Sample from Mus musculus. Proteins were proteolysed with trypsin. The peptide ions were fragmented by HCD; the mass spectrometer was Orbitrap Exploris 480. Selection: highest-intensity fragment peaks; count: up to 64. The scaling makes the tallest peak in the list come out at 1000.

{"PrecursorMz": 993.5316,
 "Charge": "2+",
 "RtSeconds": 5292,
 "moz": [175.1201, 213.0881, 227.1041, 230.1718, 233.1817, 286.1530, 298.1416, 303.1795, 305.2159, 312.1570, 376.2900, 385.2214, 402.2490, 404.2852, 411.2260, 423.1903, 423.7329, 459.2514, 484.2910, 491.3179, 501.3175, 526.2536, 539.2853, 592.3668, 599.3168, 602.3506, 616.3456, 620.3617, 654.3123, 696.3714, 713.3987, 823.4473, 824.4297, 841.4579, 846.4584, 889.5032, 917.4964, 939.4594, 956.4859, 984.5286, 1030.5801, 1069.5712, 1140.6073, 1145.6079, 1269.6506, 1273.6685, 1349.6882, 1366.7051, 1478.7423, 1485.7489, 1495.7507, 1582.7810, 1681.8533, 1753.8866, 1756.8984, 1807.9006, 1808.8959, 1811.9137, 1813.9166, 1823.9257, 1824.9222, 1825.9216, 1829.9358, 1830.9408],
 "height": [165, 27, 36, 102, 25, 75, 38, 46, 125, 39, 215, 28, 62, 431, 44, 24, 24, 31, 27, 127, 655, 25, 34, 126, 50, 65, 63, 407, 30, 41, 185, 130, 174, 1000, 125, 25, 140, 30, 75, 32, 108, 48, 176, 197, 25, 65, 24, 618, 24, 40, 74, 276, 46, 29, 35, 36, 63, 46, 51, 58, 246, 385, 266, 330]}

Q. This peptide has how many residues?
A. 15 residues in total.

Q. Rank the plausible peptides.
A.
  (tmtpro)-VSEPEAIDQPDVVQR (0.99)

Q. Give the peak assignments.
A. 175.12 y1; 213.09 internal PD; 227.10 internal EP; 286.15 y2-NH3; 298.14 internal PEA; 303.18 y2; 305.22 intact tag; 312.16 internal PDV; 376.29 a1; 385.22 y3-NH3; 402.25 y3; 404.29 b1; 411.23 internal PEAI; 484.29 y4-NH3; 491.32 b2; 501.32 y4; 526.25 internal PEAID; 539.29 internal PDVVQ; 592.37 a3; 599.32 y5-NH3; 602.35 b3-H2O; 616.35 y5; 620.36 b3; 654.31 internal PEAIDQ; 696.37 y6-NH3; 713.40 y6; 823.45 y7-H2O; 824.43 y7-NH3; 841.46 y7; 846.46 b5; 889.50 a6; 917.50 b6; 939.46 y8-NH3; 956.49 y8; 984.53 p-H2O^2; 1030.58 b7; 1069.57 y9; 1140.61 y10; 1145.61 b8; 1269.65 y11; 1273.67 b9; 1349.69 y12-NH3; 1366.71 y12; 1485.75 b11; 1495.75 y13; 1582.78 y14

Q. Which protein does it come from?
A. Brefeldin A-inhibited guanine nucleotide-exchange protein 3 (Arfgef3, Q3UGY8), residues 547 to 561.